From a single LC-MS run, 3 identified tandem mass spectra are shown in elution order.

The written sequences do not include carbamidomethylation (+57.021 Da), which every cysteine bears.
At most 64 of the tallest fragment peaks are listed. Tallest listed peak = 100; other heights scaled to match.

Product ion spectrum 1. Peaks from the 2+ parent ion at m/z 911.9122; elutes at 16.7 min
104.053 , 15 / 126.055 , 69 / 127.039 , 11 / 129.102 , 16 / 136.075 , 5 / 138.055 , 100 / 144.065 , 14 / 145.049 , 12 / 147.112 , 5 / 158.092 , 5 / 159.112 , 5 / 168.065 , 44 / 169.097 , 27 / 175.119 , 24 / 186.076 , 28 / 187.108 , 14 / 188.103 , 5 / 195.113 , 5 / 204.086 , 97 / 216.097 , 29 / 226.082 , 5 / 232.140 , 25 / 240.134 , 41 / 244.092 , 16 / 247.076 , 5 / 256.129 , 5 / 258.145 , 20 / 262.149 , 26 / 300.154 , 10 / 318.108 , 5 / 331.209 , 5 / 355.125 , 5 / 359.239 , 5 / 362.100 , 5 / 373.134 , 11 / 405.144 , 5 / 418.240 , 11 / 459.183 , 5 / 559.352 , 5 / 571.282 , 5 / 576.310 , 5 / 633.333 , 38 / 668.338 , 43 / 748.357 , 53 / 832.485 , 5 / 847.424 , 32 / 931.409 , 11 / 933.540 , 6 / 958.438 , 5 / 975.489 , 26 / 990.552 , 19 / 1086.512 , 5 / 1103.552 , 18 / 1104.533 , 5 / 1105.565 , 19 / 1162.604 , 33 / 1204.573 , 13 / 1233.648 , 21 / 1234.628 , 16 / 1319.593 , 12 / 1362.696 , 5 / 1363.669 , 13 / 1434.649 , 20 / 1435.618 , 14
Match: VSAMDN[Deamidated]TQQVDGSASVGR
Probability: 98%
Chemical formula: C71H119N23O31S | Precursor mass error: -3.5 ppm | Bonds covered: 14 of 17
Matched peaks: 104.053 [imm(M)] | 158.092 [y1-NH3] | 159.112 [a2] | 169.097 [b2-H2O] | 175.119 [y1] | 187.108 [b2] | 216.097 [internal GSA] | 232.140 [y2] | 240.134 [b3-H2O] | 258.145 [b3] | 331.209 [y3] | 362.100 [internal MDN[Deamidated]] | 405.144 [internal SAMD] | 418.240 [y4] | 576.310 [y6] | 633.333 [y7] | 748.357 [y8] | 847.424 [y9] | 975.489 [y10] | 1086.512 [y11-NH3] | 1103.552 [y11] | 1204.573 [y12] | 1434.649 [y14]

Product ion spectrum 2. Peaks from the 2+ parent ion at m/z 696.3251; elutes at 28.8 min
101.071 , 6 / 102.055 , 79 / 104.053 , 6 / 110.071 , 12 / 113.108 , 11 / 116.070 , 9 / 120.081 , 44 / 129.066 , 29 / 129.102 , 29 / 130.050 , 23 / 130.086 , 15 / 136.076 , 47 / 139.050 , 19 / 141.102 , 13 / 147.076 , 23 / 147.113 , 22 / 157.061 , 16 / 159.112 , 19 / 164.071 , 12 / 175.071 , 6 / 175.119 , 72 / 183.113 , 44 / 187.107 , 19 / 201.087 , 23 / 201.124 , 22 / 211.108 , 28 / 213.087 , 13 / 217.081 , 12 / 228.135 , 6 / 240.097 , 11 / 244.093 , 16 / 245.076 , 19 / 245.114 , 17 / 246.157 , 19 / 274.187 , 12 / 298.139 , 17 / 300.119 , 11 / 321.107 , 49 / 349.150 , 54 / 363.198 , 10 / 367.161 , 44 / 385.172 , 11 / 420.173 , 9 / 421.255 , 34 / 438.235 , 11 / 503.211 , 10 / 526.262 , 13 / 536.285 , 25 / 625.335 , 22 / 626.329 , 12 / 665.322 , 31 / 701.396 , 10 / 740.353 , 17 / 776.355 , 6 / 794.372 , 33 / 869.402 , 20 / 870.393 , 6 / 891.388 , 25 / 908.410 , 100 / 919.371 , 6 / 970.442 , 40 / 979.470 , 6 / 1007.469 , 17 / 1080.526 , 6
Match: [Gln->pyro-Glu]-QVSSVNEEDFVR
Probability: 99%
Chemical formula: C59H90N16O23 | Precursor mass error: -0.6 ppm | Bonds covered: 10 of 11
Matched peaks: 101.071 [imm(Q)] | 102.055 [imm(E)] | 120.081 [imm(F)] | 175.119 [y1] | 183.113 [a2] | 211.108 [b2] | 274.187 [y2] | 298.139 [b3] | 367.161 [b4-H2O] | 385.172 [b4] | 421.255 [y3] | 536.285 [y4] | 665.322 [y5] | 776.355 [y6-H2O] | 794.372 [y6] | 891.388 [y7-NH3] | 908.410 [y7]

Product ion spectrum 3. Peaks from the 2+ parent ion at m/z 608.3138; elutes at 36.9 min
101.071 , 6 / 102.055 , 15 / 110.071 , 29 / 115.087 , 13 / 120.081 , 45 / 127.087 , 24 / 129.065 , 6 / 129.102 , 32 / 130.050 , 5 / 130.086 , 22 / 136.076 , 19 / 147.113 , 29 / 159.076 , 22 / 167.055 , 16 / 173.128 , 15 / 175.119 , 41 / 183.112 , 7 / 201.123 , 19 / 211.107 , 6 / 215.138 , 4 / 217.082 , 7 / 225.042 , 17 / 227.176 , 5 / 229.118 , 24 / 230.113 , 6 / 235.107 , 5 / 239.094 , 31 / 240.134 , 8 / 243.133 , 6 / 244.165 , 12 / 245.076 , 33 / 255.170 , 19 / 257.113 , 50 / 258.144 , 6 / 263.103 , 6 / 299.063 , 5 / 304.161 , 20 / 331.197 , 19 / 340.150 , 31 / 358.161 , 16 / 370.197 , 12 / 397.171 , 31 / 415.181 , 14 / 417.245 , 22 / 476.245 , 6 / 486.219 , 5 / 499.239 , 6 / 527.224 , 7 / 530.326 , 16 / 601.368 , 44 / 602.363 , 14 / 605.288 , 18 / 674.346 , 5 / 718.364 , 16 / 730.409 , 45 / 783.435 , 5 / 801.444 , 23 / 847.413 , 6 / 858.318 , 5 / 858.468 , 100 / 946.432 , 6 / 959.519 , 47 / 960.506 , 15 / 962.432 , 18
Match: [Acetyl]-DVTGAEALLER
Probability: 99%
Chemical formula: C51H86N14O20 | Precursor mass error: -1.0 ppm | Bonds covered: 9 of 10
Matched peaks: 101.071 [internal GA-CO] | 102.055 [imm(E)] | 129.065 [internal GA] | 130.050 [a1] | 159.076 [internal TG] | 173.128 [internal VT-CO] | 175.119 [y1] | 183.112 [internal VT-H2O] | 201.123 [internal VT] | 215.138 [internal LE-CO] | 227.176 [internal LL] | 229.118 [a2] | 230.113 [internal TGA] | 240.134 [internal VTG-H2O] | 243.133 [internal LE] | 257.113 [b2] | 258.144 [internal VTG] | 304.161 [y2] | 340.150 [b3-H2O] | 358.161 [b3] | 397.171 [b4-H2O] | 415.181 [b4] | 417.245 [y3] | 486.219 [b5] | 530.326 [y4] | 601.368 [y5] | 730.409 [y6] | 783.435 [y7-H2O] | 801.444 [y7] | 858.468 [y8] | 959.519 [y9]

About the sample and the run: Organism(s): Homo sapiens. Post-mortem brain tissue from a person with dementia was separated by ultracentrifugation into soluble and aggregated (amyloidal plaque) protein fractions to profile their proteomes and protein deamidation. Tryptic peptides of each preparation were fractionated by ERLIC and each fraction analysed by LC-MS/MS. Conditions of this sample: run type: fraction series; material: post-mortem brain tissue; clinical group: dementia; fraction: ERLIC fraction 14. The peptides result from digestion with trypsin. Note that fragmentation was by HCD.